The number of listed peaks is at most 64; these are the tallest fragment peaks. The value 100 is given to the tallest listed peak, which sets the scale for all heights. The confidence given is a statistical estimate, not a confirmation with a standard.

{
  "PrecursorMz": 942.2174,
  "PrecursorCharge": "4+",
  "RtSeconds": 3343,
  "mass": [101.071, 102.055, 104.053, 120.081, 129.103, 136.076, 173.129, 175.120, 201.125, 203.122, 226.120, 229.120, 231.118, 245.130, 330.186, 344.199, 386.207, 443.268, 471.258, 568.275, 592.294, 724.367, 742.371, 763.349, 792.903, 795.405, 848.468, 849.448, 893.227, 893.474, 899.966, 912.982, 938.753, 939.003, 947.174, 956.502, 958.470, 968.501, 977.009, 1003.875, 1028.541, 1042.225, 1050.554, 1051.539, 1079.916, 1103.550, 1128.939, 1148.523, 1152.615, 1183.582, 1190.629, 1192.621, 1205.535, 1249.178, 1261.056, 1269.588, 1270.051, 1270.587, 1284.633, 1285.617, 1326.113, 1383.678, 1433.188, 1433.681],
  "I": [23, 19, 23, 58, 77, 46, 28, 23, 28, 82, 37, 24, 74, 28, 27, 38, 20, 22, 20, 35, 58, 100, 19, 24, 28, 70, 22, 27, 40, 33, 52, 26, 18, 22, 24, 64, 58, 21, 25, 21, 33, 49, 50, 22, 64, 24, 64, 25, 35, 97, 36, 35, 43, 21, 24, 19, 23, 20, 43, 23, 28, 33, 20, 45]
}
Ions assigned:
- 1148.523: y19^2
- 1205.535: y20^2
- 1269.588: y21^2
- 1326.113: y22^2
- 1433.188: y24^2
- 231.118: b2
- 330.186: b3
- 129.103: y1-18
- 1261.056: y21-17^2
- 203.122: a2
- 101.071: Q immonium
- 102.055: E immonium
- 104.053: M immonium
- 120.081: F immonium
- 136.076: Y immonium
- 1433.681: y24^2+i
Putative peptide: MVVEPFVVTILQNGDIFVHDYEESEENEKMPK (60%); or something unlisted (40%)
Observed mass: 3764.840 Da

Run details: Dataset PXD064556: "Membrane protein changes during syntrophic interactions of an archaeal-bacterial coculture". Species listed for the study: Nitratidesulfovibrio vulgaris str. Hildenborough and Methanococcus maripaludis S2. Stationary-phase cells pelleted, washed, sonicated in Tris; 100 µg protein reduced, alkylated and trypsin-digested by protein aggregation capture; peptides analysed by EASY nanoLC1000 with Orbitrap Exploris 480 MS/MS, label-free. The sample: material: whole cells; medium: CCMA medium, anaerobic, 37 °C; time: stationary phase. The sample was digested using trypsin. Spectra were acquired by HCD fragmentation; the instrument was Orbitrap Exploris 480.